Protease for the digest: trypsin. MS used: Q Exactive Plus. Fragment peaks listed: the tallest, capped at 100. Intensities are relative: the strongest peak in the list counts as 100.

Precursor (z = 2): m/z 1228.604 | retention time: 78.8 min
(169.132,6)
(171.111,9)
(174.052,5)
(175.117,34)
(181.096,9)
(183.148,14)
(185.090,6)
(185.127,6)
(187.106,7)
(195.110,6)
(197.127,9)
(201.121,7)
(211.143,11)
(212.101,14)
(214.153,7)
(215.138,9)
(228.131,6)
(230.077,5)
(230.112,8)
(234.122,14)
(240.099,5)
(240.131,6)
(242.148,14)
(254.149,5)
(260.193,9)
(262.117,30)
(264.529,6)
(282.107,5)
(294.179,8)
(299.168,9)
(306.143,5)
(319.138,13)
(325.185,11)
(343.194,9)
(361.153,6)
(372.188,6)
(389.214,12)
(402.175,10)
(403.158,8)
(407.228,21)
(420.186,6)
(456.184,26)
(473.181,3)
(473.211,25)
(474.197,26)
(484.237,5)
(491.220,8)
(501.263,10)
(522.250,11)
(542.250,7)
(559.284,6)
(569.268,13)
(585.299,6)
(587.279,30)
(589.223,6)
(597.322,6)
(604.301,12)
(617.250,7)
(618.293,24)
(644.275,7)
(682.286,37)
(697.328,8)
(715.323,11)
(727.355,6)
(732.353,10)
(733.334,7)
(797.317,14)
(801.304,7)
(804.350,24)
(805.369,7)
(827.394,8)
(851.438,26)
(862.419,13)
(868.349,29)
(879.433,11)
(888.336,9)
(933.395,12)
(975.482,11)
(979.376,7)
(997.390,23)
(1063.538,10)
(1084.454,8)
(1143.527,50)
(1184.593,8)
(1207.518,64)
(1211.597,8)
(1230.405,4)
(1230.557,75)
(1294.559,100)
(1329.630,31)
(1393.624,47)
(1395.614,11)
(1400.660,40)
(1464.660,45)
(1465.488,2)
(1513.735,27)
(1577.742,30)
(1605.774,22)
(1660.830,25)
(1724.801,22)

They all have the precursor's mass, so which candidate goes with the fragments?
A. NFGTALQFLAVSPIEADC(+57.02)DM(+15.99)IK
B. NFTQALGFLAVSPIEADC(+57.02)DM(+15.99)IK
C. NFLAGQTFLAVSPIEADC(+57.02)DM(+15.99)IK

A fits best. Count of matched b and y ions: 21 for A, 18 for B and 17 for C.

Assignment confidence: probable, 90%
Explained peaks:
AV internal 171.111
PI-CO internal 183.148
SP internal 185.090
AL internal 185.127
VS internal 187.106
PI internal 211.143
GTA-H2O internal 212.101
LQ-CO internal 214.153
GTA internal 230.112
a2 234.122
LQ internal 242.148
y2 260.193
b2 262.117
FGT internal 306.143
b3 319.138
GTAL internal 343.194
LQF internal 389.214
b4-H2O 402.175
b4-NH3 403.158
y3 407.228
b4 420.186
b5-H2O 473.211
b5-NH3 474.197
b5 491.220
y4 522.250
b6-NH3 587.279
b6 604.301
y5 682.286
y12²⁺ 697.328
b7-NH3 715.323
b7 732.353
y6 797.317
y7-CH4SO 804.350
a8 851.438
y7 868.349
b8 879.433
y8-CH4SO 933.395
b9-NH3 975.482
y8-H2O 979.376
y8 997.390
b10 1063.538
y10-CH4SO 1143.527
y10 1207.518
y11-CH4SO 1230.557
y11 1294.559
y12-CH4SO 1329.630
y12 1393.624
y13-CH4SO 1400.660
y13 1464.660
y14 1577.742
y15 1724.801